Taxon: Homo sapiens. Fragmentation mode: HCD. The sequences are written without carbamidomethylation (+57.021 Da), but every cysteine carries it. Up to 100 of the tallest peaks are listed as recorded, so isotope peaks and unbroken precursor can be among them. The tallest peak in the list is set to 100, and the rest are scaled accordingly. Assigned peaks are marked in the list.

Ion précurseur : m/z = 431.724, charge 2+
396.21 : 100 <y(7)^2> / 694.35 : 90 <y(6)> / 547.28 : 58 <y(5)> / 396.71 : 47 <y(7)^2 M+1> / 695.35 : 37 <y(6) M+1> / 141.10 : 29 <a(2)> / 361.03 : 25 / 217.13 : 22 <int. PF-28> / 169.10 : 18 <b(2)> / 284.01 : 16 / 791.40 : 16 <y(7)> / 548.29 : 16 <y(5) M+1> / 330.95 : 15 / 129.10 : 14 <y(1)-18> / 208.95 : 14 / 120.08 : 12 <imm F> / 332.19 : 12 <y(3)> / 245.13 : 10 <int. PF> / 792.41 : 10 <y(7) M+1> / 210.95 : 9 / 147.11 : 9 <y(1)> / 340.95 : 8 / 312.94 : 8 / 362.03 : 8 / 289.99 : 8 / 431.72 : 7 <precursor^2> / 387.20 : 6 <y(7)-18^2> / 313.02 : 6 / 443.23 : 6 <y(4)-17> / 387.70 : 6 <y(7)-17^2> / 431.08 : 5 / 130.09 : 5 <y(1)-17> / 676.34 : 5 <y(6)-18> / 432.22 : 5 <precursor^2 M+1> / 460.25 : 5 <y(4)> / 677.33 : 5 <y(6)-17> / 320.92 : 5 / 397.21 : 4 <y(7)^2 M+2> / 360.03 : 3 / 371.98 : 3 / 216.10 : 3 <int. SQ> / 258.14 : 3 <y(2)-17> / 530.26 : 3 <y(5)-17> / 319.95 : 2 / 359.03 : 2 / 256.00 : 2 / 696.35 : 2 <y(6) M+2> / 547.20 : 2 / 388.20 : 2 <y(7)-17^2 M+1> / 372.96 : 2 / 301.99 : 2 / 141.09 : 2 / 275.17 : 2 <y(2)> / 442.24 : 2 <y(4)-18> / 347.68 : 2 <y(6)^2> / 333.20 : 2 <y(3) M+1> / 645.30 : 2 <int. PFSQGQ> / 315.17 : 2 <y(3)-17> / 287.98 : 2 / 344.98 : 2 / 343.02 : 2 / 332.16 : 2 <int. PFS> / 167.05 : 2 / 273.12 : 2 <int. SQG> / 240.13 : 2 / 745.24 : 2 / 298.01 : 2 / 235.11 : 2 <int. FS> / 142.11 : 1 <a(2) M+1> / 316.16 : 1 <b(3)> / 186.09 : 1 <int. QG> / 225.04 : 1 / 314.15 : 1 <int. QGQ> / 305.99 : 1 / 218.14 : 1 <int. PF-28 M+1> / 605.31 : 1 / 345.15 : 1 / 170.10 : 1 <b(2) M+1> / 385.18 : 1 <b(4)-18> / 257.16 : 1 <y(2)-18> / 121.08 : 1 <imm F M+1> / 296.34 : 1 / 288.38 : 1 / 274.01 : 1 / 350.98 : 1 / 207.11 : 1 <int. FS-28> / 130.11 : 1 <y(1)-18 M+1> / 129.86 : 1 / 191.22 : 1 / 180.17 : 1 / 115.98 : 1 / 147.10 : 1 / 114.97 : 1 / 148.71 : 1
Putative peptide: APFSQGQK
Match confidence: 0.99
Modifications: none
Chemical formula: C38H59N11O12
Monoisotopic mass: 861.4345 Da
Matched intensity: 77%
Bonds covered: 7 of 7
Source protein: Arginase-2, mitochondrial (ARG2, P78540)
Residues: 31-38
Organism: Homo sapiens